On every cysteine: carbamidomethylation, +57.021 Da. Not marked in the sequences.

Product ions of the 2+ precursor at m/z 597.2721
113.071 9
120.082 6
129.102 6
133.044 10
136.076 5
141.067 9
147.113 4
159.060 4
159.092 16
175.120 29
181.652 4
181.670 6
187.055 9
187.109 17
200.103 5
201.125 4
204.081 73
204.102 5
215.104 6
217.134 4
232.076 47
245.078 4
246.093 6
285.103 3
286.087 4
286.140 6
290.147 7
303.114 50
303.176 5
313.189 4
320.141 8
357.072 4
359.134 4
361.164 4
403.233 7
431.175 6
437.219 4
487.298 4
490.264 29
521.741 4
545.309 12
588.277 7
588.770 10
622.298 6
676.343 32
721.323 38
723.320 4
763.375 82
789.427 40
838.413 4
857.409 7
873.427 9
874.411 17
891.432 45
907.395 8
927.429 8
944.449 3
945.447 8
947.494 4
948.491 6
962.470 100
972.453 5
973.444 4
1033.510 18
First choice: CAAQSWSLDR [secure]
Modified residues: only the fixed ones
Backbone bonds with an ion: 9 of 9
Source protein: Probable diacyglycerol O-acyltransferase tgs2 (tgs2, P9WKC7)
Location: 237-246
Taxon: Mycobacterium tuberculosis
Neutral mass: 1192.530 Da
Stretches of unproven order: none
Peak labels: a1 at 133.044 | immonium W at 159.092 | y1 at 175.120 | internal AQ at 200.103 | internal SL at 201.125 | a2 at 204.081 | b2 at 232.076 | b3-H2O at 285.103 | y2 at 290.147 | b3 at 303.114 | y3 at 403.233 | b4 at 431.175 | y7-H2O++ at 437.219 | y4 at 490.264 | y5 at 676.343 | y6 at 763.375 | y7-H2O at 873.427 | y7-NH3 at 874.411 | y7 at 891.432 | y8-NH3 at 945.447 | y8 at 962.470 | y9 at 1033.510

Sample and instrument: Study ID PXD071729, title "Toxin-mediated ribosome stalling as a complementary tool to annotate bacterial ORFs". The analysed material came from Mycobacterium tuberculosis H37Rv. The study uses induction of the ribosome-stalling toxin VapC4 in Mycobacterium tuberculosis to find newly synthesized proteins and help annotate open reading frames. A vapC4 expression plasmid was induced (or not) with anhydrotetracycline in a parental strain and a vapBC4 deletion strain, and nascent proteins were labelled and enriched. Cleavage enzyme: trypsin. Instrument used: Orbitrap Eclipse.